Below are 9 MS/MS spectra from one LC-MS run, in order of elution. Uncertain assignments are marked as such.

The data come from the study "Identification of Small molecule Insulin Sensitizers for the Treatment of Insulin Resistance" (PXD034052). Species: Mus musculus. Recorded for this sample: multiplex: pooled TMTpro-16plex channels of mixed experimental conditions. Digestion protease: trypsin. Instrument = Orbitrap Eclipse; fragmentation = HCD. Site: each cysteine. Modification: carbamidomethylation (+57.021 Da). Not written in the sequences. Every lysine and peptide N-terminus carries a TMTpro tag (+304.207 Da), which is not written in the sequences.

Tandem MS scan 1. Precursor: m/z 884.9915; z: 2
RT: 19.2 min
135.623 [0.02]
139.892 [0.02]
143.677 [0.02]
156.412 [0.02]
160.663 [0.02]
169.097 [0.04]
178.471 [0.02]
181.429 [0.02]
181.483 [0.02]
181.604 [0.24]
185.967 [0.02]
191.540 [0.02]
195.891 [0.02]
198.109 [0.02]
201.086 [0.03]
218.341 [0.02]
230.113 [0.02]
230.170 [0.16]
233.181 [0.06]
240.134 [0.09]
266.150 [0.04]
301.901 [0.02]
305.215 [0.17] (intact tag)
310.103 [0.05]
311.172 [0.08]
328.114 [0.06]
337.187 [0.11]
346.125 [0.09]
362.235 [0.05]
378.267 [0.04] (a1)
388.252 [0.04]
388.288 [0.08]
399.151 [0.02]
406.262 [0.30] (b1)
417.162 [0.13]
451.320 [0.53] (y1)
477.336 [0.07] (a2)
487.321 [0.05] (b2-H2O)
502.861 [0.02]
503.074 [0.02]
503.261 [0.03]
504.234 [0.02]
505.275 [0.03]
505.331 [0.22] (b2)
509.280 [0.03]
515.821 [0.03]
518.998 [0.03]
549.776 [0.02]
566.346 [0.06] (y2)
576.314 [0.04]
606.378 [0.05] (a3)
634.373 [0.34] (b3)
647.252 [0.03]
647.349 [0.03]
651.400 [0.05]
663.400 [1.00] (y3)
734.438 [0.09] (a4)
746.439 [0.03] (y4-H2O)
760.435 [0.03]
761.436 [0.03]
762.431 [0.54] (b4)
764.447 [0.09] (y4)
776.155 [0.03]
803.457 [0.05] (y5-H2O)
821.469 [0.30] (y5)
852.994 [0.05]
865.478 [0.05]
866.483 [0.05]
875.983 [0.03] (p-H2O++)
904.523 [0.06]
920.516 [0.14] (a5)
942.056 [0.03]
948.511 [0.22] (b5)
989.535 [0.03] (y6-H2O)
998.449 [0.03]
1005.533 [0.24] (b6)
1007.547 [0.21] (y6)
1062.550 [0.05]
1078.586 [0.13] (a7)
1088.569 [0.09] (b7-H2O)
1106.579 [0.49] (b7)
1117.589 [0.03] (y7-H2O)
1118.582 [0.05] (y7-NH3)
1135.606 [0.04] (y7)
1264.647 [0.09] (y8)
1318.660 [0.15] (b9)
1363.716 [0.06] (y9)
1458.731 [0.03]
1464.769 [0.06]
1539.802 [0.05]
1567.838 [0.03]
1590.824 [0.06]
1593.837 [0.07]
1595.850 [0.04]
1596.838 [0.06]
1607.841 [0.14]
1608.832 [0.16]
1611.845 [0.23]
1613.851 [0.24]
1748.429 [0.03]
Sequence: TVEQWGTPDK, 0.99
Mods: only the fixed ones | Mass error: +1.8 ppm | Intensity explained: 62% | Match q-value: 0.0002 | Measured neutral mass: 1767.968 Da

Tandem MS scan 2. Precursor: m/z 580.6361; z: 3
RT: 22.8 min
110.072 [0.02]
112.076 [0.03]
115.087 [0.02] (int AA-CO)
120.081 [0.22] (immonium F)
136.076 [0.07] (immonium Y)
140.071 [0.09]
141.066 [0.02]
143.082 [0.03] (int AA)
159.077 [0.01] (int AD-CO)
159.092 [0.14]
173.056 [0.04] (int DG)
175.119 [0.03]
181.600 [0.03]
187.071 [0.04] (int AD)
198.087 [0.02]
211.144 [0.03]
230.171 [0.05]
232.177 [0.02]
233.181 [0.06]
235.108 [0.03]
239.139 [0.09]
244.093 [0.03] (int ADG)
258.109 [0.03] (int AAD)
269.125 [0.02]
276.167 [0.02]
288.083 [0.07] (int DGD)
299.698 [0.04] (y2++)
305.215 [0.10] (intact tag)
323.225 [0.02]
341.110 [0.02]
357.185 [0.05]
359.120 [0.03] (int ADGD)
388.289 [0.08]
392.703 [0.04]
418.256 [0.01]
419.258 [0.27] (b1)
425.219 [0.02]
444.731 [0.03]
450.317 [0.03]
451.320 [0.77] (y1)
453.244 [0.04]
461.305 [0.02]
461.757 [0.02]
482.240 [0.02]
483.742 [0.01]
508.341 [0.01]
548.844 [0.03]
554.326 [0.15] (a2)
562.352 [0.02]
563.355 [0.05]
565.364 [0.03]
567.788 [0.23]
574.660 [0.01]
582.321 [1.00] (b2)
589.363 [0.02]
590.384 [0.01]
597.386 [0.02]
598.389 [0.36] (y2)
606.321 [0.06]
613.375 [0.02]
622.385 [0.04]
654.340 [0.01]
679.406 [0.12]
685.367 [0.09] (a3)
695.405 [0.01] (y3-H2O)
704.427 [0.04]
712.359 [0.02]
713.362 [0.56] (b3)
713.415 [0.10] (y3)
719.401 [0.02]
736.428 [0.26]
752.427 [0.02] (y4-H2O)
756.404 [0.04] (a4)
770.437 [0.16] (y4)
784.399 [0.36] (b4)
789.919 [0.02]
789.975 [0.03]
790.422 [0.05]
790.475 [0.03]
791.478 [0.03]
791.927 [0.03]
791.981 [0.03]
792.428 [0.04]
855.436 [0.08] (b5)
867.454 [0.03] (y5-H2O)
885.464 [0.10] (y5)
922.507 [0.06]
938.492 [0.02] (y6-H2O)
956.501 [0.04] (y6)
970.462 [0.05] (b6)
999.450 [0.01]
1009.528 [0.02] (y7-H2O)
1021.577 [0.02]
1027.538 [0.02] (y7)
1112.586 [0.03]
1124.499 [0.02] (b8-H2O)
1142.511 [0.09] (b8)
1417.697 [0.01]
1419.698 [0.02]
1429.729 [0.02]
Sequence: NYMAADGDFK, 0.99
Mods: only the fixed ones | Mass error: +1.1 ppm | Intensity explained: 67% | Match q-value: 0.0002 | Measured neutral mass: 1738.886 Da

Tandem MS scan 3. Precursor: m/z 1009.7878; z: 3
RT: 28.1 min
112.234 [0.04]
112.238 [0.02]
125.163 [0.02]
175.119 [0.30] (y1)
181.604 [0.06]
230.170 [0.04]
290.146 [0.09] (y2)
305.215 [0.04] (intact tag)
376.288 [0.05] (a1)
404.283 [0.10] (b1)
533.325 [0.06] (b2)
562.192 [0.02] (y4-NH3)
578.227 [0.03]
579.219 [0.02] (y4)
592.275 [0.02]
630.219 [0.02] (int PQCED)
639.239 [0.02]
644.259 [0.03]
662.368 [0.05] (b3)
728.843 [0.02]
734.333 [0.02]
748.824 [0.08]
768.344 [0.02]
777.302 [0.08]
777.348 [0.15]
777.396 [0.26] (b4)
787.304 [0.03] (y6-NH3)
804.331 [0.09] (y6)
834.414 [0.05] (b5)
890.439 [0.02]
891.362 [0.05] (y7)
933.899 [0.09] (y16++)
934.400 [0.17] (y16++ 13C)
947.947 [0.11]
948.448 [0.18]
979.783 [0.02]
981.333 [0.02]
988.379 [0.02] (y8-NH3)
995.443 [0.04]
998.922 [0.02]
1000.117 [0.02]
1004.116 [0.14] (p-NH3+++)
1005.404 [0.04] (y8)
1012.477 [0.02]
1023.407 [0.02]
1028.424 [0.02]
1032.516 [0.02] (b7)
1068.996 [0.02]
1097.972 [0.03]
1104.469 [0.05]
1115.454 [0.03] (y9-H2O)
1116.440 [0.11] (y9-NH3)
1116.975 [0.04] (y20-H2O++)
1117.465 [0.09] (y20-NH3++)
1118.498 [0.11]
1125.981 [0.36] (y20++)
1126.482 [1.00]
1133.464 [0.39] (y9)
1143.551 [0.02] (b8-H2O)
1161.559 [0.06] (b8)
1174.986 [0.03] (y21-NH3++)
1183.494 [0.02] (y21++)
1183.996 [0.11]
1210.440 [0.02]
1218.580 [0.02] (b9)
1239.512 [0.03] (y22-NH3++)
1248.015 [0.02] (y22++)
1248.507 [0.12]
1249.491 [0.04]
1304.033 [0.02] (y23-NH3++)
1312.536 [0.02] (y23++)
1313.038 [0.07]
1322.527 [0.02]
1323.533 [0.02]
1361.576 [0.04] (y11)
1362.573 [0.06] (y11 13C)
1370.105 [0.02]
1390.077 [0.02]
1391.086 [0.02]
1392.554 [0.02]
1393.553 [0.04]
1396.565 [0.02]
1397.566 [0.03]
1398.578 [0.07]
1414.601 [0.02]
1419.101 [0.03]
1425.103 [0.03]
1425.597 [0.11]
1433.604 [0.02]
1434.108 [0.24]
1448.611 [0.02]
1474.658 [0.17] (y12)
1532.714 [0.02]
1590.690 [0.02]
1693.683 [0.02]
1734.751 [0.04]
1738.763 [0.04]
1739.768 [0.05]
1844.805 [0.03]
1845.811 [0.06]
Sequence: VEEDGPTEGPTDILDQNSPQCEDR with a sodium ion in place of a proton (+21.982 Da) (unlocalised), 0.90
Measured neutral mass: 3026.342 Da

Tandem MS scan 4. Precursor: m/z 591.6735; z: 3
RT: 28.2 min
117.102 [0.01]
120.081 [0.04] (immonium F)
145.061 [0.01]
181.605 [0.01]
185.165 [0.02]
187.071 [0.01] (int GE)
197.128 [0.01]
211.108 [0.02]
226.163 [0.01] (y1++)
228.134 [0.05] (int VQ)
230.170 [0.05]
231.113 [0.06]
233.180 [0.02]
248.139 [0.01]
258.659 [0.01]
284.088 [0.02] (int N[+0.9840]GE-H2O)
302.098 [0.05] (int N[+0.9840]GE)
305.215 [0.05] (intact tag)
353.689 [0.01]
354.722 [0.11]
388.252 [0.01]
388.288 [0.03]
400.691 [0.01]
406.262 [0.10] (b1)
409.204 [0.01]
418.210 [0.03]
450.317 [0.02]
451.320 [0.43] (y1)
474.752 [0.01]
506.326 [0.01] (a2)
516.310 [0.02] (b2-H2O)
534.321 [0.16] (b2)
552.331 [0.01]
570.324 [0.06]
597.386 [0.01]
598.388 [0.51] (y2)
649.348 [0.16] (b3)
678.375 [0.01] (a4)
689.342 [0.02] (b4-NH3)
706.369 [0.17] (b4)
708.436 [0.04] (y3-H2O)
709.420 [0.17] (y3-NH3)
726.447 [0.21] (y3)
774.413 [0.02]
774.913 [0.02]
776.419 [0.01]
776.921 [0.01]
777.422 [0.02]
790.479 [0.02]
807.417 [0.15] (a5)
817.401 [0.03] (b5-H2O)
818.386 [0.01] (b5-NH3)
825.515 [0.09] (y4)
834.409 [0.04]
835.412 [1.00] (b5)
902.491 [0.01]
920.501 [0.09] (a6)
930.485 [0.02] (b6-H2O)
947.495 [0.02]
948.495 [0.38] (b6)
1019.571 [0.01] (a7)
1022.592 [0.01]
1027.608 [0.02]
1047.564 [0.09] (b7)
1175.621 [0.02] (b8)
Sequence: TQN[+0.9840]GEIVQFK, 0.99
Mods: deamidation on N3 | Mass error: +1.2 ppm | Intensity explained: 85% | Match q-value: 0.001 | Measured neutral mass: 1771.999 Da

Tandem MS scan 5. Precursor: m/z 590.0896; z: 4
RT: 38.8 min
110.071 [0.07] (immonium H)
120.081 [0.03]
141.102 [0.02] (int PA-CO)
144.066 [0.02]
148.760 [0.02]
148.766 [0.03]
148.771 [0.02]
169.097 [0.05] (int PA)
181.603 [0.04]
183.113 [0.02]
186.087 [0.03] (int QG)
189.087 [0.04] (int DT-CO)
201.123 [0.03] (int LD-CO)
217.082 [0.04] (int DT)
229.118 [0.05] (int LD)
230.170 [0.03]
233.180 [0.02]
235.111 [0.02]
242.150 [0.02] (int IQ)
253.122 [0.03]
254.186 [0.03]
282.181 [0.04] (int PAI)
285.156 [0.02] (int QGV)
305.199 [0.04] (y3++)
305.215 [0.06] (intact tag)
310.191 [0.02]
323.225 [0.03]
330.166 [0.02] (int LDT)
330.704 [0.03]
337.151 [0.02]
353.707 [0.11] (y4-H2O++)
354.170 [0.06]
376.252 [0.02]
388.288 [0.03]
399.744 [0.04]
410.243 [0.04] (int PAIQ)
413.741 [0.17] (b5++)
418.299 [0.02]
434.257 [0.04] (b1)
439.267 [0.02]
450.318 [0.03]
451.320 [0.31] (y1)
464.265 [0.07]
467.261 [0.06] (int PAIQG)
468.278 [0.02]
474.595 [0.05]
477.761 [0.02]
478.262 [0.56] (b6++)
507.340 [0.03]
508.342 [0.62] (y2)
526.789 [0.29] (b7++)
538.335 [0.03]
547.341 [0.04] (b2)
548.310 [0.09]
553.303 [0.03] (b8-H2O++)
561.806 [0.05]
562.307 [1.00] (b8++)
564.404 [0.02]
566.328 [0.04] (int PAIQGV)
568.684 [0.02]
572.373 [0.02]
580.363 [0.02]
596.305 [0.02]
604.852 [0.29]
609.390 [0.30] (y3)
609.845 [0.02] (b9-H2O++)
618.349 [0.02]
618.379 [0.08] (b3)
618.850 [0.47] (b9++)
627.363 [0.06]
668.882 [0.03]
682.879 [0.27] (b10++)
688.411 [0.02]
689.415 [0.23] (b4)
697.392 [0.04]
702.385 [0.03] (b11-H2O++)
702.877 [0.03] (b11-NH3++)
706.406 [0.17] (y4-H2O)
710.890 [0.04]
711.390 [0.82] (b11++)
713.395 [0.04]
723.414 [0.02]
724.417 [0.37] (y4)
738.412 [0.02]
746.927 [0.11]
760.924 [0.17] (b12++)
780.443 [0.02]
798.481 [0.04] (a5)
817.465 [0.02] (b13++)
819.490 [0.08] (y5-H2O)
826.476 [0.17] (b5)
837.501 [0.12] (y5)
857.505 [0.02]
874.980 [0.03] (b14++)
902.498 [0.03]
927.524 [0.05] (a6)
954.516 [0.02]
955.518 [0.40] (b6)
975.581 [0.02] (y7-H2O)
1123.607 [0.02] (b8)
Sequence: ELAAHEPAIQGVLDTGK, 0.99
Mods: only the fixed ones | Mass error: +1.9 ppm | Intensity explained: 81% | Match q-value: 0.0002 | Measured neutral mass: 2356.329 Da

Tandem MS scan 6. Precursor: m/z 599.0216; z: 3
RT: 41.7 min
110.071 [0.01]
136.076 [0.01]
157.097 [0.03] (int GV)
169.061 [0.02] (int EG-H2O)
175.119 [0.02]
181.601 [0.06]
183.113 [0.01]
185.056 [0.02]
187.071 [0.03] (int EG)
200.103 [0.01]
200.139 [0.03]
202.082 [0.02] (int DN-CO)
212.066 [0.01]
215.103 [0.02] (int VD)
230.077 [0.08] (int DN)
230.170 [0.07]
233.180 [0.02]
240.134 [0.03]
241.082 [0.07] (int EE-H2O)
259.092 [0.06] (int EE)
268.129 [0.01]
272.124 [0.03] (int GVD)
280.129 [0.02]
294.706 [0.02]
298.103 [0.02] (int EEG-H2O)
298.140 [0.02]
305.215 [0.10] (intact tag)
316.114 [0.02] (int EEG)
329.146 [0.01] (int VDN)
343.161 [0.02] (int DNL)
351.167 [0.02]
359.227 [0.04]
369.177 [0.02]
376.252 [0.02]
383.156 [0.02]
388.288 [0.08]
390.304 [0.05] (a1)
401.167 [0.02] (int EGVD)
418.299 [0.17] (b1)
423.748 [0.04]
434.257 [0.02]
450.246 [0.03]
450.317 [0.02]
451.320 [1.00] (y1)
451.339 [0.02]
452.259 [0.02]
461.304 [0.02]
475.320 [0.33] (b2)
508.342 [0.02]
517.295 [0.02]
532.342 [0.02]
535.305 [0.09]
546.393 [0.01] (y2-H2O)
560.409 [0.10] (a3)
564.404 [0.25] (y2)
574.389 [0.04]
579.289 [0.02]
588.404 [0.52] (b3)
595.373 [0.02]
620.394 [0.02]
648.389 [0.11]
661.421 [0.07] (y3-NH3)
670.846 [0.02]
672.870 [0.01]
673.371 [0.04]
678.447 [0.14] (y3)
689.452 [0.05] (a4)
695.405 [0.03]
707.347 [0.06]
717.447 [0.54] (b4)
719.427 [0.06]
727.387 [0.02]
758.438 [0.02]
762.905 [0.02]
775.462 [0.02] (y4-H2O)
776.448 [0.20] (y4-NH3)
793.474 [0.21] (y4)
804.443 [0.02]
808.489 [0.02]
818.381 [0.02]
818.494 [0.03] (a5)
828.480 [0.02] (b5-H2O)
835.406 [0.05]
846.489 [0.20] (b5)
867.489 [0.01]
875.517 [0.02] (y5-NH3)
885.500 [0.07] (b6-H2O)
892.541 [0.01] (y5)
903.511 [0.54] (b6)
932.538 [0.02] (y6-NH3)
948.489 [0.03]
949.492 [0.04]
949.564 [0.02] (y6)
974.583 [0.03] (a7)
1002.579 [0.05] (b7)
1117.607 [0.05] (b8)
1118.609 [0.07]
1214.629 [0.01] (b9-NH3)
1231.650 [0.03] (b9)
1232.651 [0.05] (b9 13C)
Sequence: LGLEEGVDNLK, 0.99
Mods: only the fixed ones | Mass error: +2.5 ppm | Intensity explained: 76% | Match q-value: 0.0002 | Measured neutral mass: 1794.043 Da

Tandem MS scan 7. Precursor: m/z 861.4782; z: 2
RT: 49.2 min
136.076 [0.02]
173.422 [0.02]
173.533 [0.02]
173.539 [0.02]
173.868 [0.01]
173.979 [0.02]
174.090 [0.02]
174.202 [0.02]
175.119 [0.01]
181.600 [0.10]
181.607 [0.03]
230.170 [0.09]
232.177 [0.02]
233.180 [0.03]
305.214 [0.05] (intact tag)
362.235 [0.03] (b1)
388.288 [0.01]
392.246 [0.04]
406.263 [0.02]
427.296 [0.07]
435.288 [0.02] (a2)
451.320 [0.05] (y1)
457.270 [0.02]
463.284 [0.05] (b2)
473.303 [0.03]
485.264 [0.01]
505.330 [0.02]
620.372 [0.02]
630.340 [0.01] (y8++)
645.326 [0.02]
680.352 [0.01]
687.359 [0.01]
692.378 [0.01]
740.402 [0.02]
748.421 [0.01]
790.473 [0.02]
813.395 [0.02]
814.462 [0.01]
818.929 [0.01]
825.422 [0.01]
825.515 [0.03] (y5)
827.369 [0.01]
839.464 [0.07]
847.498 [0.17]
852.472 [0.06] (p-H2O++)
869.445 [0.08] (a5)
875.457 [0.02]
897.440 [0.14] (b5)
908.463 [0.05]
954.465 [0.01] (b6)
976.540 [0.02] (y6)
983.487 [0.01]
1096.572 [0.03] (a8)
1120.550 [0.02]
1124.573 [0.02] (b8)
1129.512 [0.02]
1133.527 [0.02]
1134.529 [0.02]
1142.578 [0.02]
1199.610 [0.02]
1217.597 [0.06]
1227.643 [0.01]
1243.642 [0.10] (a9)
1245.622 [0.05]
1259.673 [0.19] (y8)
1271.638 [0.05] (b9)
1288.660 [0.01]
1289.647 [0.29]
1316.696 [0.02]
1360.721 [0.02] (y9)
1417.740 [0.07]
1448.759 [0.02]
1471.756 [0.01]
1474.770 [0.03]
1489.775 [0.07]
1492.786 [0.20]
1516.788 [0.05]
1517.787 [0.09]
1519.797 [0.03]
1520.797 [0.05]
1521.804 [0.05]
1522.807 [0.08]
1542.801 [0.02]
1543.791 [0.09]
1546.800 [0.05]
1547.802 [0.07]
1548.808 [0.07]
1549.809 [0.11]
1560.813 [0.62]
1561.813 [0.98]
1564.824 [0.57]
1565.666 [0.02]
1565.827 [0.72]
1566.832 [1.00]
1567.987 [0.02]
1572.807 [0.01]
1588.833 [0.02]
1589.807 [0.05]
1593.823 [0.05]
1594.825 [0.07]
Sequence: GTPWEGGLFK with a sodium ion in place of a proton (+21.982 Da) (unlocalised), 0.40
Measured neutral mass: 1720.942 Da

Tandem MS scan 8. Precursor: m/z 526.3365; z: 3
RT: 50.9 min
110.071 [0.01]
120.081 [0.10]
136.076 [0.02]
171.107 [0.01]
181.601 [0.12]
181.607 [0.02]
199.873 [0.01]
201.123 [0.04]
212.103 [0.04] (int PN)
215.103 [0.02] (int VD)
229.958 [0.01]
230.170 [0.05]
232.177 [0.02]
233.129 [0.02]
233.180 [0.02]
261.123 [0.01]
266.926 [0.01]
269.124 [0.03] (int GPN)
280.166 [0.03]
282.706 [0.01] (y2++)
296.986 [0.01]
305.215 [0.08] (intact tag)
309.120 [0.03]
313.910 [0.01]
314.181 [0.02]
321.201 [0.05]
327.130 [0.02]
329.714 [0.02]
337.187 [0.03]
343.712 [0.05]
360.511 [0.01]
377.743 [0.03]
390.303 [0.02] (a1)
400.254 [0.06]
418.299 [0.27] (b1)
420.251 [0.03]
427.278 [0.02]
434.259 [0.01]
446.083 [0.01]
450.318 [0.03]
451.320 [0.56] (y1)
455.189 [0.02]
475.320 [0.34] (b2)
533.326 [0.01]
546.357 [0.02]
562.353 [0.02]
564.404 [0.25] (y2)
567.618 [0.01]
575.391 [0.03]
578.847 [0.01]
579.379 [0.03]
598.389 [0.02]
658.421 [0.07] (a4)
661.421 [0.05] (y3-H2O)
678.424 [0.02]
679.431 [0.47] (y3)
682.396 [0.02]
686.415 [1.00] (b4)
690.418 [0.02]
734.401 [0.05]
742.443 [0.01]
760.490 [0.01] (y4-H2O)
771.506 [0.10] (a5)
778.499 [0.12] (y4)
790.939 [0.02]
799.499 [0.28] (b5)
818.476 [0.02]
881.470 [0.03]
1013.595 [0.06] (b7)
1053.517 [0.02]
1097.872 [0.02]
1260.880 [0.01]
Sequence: LGPNIVDLK, 0.99
Mods: only the fixed ones | Mass error: +2.0 ppm | Intensity explained: 74% | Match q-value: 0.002 | Measured neutral mass: 1575.988 Da

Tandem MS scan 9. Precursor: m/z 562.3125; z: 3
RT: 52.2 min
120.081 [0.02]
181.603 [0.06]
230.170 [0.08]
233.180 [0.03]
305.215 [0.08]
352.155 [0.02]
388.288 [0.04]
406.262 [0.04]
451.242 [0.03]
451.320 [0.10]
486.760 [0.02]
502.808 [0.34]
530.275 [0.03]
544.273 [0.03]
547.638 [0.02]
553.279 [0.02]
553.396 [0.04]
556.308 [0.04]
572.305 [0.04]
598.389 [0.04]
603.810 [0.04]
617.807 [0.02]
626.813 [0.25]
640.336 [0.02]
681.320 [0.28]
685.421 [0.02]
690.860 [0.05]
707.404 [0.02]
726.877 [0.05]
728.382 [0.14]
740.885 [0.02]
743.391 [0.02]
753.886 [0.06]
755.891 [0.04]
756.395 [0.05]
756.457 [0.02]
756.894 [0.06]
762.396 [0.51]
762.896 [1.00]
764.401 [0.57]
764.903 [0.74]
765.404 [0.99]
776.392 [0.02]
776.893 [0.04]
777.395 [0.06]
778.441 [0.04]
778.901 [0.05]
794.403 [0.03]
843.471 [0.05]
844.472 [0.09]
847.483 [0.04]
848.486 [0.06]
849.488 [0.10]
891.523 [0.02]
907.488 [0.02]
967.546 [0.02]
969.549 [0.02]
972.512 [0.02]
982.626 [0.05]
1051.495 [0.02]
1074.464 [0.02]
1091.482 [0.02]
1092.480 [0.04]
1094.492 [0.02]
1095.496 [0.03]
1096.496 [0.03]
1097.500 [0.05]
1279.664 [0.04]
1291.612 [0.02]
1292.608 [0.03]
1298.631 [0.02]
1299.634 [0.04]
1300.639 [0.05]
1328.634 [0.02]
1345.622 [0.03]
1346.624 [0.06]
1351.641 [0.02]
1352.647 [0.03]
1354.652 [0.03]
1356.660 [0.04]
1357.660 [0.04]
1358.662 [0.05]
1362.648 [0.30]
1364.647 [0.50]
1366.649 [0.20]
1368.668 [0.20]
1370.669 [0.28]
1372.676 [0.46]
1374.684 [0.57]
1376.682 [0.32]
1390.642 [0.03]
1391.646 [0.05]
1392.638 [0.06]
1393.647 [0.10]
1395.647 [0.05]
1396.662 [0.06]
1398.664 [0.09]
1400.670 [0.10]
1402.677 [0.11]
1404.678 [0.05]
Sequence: unidentified
Measured neutral mass: 1683.916 Da